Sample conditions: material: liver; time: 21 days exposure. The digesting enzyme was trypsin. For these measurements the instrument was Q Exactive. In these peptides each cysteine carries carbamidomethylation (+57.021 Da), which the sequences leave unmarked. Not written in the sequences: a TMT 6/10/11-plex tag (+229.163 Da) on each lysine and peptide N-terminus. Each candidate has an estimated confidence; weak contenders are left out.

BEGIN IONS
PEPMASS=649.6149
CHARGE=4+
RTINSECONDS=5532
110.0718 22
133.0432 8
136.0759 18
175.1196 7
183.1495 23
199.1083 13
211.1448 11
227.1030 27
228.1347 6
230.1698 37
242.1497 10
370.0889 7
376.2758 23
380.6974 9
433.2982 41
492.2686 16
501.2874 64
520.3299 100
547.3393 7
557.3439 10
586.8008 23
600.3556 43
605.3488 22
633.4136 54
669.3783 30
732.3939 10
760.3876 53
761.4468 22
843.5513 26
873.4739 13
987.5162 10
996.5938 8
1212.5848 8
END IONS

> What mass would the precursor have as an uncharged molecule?
Using (m/z − 1.00728) × 4, the mass is 2594.430 Da.

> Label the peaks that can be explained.
- immonium C(cam), 133.04
- int LP-28, 183.15
- int PE-28, 199.11
- int LP, 211.14
- int PE, 227.10
- int IN, 228.13
- tag ion, 230.17
- int AGL, 242.15
- y1, 376.28
- y2, 433.30
- b3, 501.29
- y3, 520.33
- b4, 600.36
- y4, 633.41
- a5, 732.39
- b5, 760.39
- y6, 843.55
- b6, 873.47
- b7, 987.52
- b10-17, 1212.58

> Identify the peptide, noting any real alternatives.
GVDVCINNAGLALPEPLLSGK [confident, 99%]